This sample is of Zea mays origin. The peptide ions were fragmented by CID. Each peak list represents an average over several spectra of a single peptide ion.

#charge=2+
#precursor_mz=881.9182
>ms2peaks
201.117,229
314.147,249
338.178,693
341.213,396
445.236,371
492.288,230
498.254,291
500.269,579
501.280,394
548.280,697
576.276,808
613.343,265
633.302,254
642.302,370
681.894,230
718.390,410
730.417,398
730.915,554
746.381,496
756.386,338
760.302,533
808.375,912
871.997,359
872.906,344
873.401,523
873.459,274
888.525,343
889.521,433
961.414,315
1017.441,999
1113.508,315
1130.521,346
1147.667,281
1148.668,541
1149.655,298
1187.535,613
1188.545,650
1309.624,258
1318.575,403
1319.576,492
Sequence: FPSLMGLGSLC[Carbamidomethyl]FDYR
Confidence in the match: 99%
Mods: carbamidomethylation on C11
Chemical formula: C80H119N19O22S2
Monoisotopic mass: 1761.8218 Da
Bonds covered: 7 of 14
Interpreted peaks:
m/z 201.117: internal-SL
m/z 314.147: b3-H2O
m/z 338.178: y2
m/z 445.236: b4
m/z 548.280: a5
m/z 576.276: b5
m/z 633.302: b6
m/z 718.390: a7
m/z 746.381: b7
m/z 760.302: y5
m/z 808.375: y14^2+
m/z 872.906: precursor-H2O^2+
m/z 873.401: precursor-H2O^2+ 13C
m/z 1017.441: y8
m/z 1113.508: y9-NH3
m/z 1130.521: y9
m/z 1187.535: y10
m/z 1188.545: y10 13C
m/z 1318.575: y11
m/z 1319.576: y11 13C